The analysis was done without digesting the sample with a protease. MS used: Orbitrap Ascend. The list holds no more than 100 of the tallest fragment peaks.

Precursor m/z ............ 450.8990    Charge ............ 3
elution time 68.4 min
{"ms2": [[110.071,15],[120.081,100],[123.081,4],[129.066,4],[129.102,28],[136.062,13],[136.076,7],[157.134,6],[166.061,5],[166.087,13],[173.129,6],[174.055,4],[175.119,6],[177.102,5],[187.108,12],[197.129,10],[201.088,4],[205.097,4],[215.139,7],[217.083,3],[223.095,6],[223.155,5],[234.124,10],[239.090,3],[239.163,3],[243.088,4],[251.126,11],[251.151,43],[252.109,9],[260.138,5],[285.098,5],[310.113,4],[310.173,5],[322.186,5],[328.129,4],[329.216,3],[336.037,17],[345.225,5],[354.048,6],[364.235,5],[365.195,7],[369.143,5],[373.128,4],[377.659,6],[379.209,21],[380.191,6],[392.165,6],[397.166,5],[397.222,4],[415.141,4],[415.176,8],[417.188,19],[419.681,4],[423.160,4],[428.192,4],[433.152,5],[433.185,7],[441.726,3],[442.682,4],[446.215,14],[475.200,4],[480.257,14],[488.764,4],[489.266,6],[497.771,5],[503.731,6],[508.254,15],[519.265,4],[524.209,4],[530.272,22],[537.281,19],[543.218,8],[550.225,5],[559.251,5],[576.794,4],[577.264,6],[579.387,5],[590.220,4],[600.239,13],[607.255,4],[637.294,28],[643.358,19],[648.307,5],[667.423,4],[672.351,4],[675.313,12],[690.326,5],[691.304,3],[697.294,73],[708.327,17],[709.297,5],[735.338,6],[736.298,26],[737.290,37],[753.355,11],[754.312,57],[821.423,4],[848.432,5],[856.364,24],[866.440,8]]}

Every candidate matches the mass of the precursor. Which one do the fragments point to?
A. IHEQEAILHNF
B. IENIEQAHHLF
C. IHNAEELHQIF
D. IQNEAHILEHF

Choice A, IHEQEAILHNF.

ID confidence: secure
Interpreted peaks: imm. F = 120.08 | b(2) = 251.15 | b(5) = 637.29 | y(4) = 530.27 | y(5) = 643.36 | y(3) = 417.19 | b(6) = 708.33 | b(4) = 508.25 | imm. H = 110.07 | y(1) = 166.09 | internal-LHN = 365.20 | b(3) = 380.19 | y(5)++ = 322.19 | internal-ILH = 364.24 | a(2) = 223.16 | b(6)-H2O = 690.33 | b(7) = 821.42 | internal-HEQE = 524.21 | b(6)-NH3 = 691.30
Probable second peptide in the scan: ELIKISEGTGFR (3+, m/z 450.59): y(1) = 175.12 | y(3) = 379.21 | y(4) = 480.26 | y(5) = 537.28 | y(7) = 753.36 | y(8) = 866.44